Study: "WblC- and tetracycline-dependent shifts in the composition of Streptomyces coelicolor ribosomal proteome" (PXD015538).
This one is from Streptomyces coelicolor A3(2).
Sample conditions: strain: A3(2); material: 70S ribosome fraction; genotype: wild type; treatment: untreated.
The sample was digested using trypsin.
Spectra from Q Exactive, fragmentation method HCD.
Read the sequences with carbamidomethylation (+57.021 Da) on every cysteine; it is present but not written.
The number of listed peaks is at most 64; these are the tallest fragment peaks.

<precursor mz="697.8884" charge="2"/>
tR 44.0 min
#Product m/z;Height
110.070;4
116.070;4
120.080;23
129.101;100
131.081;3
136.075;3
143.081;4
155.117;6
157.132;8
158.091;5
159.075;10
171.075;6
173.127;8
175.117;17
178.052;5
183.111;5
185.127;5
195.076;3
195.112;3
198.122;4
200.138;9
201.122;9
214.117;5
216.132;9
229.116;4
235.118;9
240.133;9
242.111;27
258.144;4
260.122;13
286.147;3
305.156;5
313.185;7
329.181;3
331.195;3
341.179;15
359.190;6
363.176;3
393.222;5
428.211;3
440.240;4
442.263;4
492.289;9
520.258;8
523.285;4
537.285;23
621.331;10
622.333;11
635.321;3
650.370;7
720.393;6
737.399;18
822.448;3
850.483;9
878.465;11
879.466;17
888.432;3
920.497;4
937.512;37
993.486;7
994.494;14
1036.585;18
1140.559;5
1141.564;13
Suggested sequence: TGTVVSLSLPHQR
Estimated confidence: very strong, 99%
Mass error: -4.0 ppm
Share of listed intensity explained: 39%
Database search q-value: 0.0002
Protein's organism: Streptomyces coelicolor
Precursor neutral mass: 1393.762 Da
Stretches of unproven order: T1-G2, P10-Q12
Peak labels: 175.12 = y1 | 537.29 = y4 | 650.37 = y5 | 737.40 = y6 | 850.48 = y7 | 937.51 = y8 | 1036.59 = y9 | 159.08 = b2 | 260.12 = b3 | 359.19 = b4 | 158.09 = y1-NH3 | 286.15 = y2-NH3 | 520.26 = y4-NH3 | 242.11 = b3-H2O | 341.18 = b4-H2O | 131.08 = a2 | 331.20 = a4 | 240.13 = int. GTV-H2O | 258.14 = int. GTV | 363.18 = int. PHQ | 110.07 = H immonium